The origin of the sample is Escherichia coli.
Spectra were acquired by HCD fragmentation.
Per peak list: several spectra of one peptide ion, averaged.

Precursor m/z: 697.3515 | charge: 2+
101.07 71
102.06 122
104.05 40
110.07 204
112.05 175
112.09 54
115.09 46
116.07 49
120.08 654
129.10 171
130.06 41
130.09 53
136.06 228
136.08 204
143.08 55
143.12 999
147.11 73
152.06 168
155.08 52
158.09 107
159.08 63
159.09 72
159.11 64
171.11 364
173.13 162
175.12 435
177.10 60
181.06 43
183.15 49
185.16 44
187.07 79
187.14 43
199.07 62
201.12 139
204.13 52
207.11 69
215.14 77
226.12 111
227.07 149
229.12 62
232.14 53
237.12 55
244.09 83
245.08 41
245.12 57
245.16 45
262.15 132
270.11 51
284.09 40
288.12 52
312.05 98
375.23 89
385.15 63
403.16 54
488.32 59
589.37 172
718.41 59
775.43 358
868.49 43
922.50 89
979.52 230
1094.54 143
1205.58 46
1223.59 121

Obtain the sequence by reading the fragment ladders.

The precursor appears at m/z 697.3515 with charge 2+; its neutral mass is 1392.688 Da.

y fragments, read from the C-terminus, starting with one water and one proton (19.018):
y1 175.12: +156.10 = R
y2 262.15: +87.03 = S
y3 375.23: +113.08 = L/I
y4 488.32: +113.09 = L/I
y5 589.37: +101.05 = T
y6 718.41: +129.04 = E
y7 775.43: +57.02 = G
y8 922.50: +147.07 = F
y9 979.52: +57.02 = G
y10 1094.54: +115.02 = D
y11 1223.59: +129.05 = E
Subtract the last y ion from the whole peptide (MH+): 170.11 = tentatively A + V, or G + L/I, order unknown

Result: <gap 170.11>EDGFGETLLSR, incomplete where a mass is shown. L is written for L/I.

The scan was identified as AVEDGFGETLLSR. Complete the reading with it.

170.11 Da is AV, whose residues add up to 170.106.
Whole peptide: calculated 1392.689 Da, measured 1392.688.

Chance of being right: 99%
Marked peaks:
| m/z | ion |
|---|---|
| 175.12 | y1 |
| 262.15 | y2 |
| 375.23 | y3 |
| 488.32 | y4 |
| 589.37 | y5 |
| 718.41 | y6 |
| 775.43 | y7 |
| 922.50 | y8 |
| 979.52 | y9 |
| 1094.54 | y10 |
| 1223.59 | y11 |
| 171.11 | b2 |
| 158.09 | y1-NH3 |
| 245.12 | y2-NH3 |
| 1205.58 | y11-H2O |
| 143.12 | a2 |
| 159.08 | int GE-CO |
| 173.13 | int LS-CO |
| 187.07 | int GE |
| 187.14 | int TL-CO |
| 201.12 | int LS |
| 215.14 | int TL |
| 227.07 | int ED-H2O |
| 229.12 | int VE |
| 245.08 | int ED |
| 270.11 | int GET-H2O |
| 288.12 | int GET |
| 102.06 | imm E |
| 112.09 | imm R-NH3 |
| 120.08 | imm F |